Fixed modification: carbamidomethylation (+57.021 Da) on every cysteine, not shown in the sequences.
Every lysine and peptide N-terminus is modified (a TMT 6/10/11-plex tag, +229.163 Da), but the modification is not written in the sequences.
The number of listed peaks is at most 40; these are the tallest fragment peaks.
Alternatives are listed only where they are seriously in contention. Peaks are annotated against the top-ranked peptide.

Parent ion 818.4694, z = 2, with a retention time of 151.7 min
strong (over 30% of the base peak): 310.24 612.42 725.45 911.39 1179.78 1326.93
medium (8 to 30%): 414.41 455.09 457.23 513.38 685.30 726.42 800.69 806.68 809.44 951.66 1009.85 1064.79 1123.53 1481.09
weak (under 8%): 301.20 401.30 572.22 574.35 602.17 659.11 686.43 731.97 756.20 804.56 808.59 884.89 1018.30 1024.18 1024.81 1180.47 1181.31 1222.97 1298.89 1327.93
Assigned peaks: b(5) = 725.45 | b(10) = 1326.93 | b(9) = 1179.78 | y(3) = 310.24 | y(8) = 911.39 | b(4) = 612.42 | y(4) = 457.23 | precursor-H2O(2+) = 809.44 | b(12) = 1481.09 | b(3) = 513.38 | b(2) = 414.41 | b(8) = 1064.79 | b(7) = 951.66 | y(10) = 1123.53 | b(5) 13C = 726.42 | y(6) = 685.30 | b(10) 13C = 1327.93 | y(5) = 572.22 | a(10) = 1298.89 | b(6)-H2O = 804.56 | b(1) = 301.20 | y(6) 13C = 686.43
Proposed sequence: AIVVIPELDFPGH
Estimated confidence: secure, 99%
Calculated mass: 1634.9235 Da | Precursor error: +0.5 ppm | Explained intensity: 81% | Backbone bonds with an ion: 10 of 12 | Protein: beta-N-acetylhexosaminidase (PAPYR_883, A0ABQ8UT37) | Measured neutral mass: 1634.924 Da | Termini: one end was not made by the enzyme | Stretches of unproven order: P6-E7, P11-G12

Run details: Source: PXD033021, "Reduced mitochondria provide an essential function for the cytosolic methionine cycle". Taxonomy: Paratrimastix pyriformis. Sample conditions: material: cells; tmt channels: differential centrifugation subcellular fractions (LOPIT). Enzyme used for proteolysis: trypsin. Instrument: Orbitrap Fusion (fragmentation by CID). MS2 resolution: low (0.5 m/z tolerance).